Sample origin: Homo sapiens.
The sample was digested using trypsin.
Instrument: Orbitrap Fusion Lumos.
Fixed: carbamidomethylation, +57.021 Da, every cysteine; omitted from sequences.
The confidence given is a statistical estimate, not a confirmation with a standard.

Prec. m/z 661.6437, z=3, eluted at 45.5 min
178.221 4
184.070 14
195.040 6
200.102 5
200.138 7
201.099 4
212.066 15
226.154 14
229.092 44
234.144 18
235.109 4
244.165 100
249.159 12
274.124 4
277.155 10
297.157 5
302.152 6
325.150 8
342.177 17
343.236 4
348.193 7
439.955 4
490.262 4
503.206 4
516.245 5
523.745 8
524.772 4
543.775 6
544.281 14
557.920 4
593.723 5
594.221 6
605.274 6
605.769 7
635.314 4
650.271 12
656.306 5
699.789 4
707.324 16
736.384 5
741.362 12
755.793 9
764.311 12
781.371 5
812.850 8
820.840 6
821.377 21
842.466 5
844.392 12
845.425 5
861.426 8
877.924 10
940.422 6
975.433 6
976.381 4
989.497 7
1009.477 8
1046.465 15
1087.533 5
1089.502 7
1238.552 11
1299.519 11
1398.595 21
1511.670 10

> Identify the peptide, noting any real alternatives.
NNICFMSHHQEELVPK
ID confidence: 99%

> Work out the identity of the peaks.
{"244.165": "y2", "229.092": "b2", "821.377": "y13++", "342.177": "b3", "212.066": "b2-NH3", "226.154": "y2-H2O", "741.362": "y12++", "764.311": "b12++", "877.924": "y14++", "755.793": "b12-NH3++", "325.150": "b3-NH3", "812.850": "y13-NH3++", "820.840": "b13++", "842.466": "y7", "490.262": "y8++", "343.236": "y3", "699.789": "b11++", "274.124": "internal-IC", "503.206": "internal-FMSH", "201.099": "a2"}

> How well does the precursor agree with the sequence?
The calculated m/z is 661.6452, so the error is -2.3 ppm.

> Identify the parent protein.
Solute carrier family 2, facilitated glucose transporter member 12 (SLC2A12, Q8TD20), residues 572 to 587.

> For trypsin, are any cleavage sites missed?
Zero missed sites.